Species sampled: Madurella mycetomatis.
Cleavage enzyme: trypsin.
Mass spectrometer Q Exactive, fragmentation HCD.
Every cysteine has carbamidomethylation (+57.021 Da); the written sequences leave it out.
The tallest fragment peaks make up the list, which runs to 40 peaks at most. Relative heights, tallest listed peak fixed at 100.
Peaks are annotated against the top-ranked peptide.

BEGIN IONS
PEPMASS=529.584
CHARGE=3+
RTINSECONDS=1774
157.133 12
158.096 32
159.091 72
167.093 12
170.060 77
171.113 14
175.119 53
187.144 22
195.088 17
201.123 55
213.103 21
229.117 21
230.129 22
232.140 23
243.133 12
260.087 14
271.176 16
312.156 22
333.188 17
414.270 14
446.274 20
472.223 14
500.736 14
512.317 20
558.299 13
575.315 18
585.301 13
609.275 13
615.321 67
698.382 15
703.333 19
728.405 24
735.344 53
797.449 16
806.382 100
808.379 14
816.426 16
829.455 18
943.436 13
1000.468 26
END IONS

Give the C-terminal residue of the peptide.
R (arginine).

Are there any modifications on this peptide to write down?
No modification to report.

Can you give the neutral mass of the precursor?
Neutral mass = 3 × (m/z − 1.00728) = 1585.730 Da.

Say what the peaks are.
159.091 W immonium
167.093 GH-CO internal
175.119 y1
195.088 GH internal
201.123 LS internal
230.129 a2
243.133 EI internal
333.188 y3
446.274 y4
472.223 y8++
500.736 y9++
575.315 y5
735.344 y6
806.382 y7
943.436 y8
1000.468 y9

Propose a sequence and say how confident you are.
WALSEGHACEISAR, probability 99%

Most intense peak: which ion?
The identity of the m/z 806.382 peak is y7: the last 7 residues (ACEISAR), charge 1+.

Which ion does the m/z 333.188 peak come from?
The peak at m/z 333.188 belongs to y3, i.e. the last 3 residues (SAR), charge 1+.

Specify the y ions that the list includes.
y1, y3, y4, y5, y6, y7, y8 and y9.

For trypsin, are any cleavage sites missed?
No missed sites.